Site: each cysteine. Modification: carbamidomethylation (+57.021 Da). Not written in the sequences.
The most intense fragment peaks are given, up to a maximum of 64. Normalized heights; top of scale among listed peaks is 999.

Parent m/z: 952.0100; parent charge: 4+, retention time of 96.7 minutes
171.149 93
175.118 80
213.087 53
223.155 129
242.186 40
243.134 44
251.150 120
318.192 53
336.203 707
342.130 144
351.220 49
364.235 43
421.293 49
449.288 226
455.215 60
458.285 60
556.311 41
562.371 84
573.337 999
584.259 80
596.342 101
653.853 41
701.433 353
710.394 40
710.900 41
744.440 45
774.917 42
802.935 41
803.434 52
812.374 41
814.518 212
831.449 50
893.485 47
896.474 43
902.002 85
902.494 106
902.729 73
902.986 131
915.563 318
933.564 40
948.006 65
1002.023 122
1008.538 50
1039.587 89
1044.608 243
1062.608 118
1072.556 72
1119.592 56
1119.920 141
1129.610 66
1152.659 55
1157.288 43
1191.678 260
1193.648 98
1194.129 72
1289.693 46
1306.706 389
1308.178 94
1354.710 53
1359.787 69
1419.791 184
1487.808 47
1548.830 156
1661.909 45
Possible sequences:
- VVHIIQSREPSLKNSNPDEIEIDFETLKPSTLR (99%)
Modifications: none
Molecular formula: C167H274N46O55
Calculated mass: 3804.0058 Da
Error: +1.3 ppm
Share of listed intensity explained: 83%
Protein's organism: Homo sapiens
Neutral mass: 3804.011 Da
Stretches of unproven order: V1-H3, Q6-R8, P10-L12, N14-N16, P17-E19, P29-L32
Annotation:
- y1, 175.12
- y5, 573.34
- y6, 701.43
- y6(2+), 351.22
- y7, 814.52
- y8, 915.56
- y8(2+), 458.29
- y9, 1044.61
- y10, 1191.68
- y10(2+), 596.34
- y11, 1306.71
- y11(2+), 653.85
- y12, 1419.79
- y12(2+), 710.39
- y13, 1548.83
- y13(2+), 774.92
- y14, 1661.91
- y17(2+), 1002.02
- y29(3+), 1119.59
- y30(3+), 1157.29
- b3, 336.20
- b4, 449.29
- b5, 562.37
- b8, 933.56
- b9, 1062.61
- b12, 1359.79
- b13(2+), 744.44
- b16(2+), 902.00
- b19(2+), 1072.56
- y5-NH3, 556.31
- b3-H2O, 318.19
- b16-NH3(2+), 893.49
- a2, 171.15
- a4, 421.29
- internal PD, 213.09
- internal HI-CO, 223.16
- internal LK, 242.19
- internal EI, 243.13
- internal HI, 251.15
- internal PDE, 342.13
- internal HII, 364.24
- internal PDEI, 455.22
- internal PDEIE, 584.26
- y12(2+)+i, 710.90
- y29(3+)+i, 1119.92

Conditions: Sample source (organism): Homo sapiens. Sample conditions: strain: HEK293T; material: Myc-BRD4 immunoprecipitate gel band; genotype: overexpression of Myc-BRD4. Protease used: trypsin. MS/MS on Orbitrap Fusion Lumos, fragmentation by HCD.